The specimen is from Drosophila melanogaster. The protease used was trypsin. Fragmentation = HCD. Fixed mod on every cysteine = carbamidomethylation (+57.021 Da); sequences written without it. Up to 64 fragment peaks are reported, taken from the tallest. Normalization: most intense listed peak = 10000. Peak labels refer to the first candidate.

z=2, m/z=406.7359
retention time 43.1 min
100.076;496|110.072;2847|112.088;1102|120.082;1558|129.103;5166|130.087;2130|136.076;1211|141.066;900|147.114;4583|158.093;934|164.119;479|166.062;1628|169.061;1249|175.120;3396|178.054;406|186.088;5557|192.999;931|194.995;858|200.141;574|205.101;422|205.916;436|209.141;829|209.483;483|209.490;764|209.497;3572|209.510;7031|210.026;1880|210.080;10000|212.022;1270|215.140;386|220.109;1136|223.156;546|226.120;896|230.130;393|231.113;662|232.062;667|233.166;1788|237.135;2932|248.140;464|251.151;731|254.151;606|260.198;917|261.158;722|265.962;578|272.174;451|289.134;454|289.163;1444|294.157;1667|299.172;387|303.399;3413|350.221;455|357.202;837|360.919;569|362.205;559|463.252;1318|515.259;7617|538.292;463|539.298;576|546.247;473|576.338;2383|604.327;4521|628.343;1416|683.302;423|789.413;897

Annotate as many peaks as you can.
147.114 -> y1, 261.158 -> y2, 362.205 -> y3, 463.252 -> y4, 576.338 -> y5, 357.202 -> y6^2, 237.135 -> b2, 350.221 -> b3, 129.103 -> y1-H2O, 130.087 -> y1-NH3, 209.141 -> a2, 110.072 -> imm H

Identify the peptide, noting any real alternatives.
VHITTNK
How sure: high, 99%

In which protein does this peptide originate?
Succinate--CoA ligase [GDP-forming] subunit beta, mitochondrial (ScsbetaG, Q9V470), residues 89 to 95.

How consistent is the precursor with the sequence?
The calculated m/z is 406.7349, so the error is +2.5 ppm.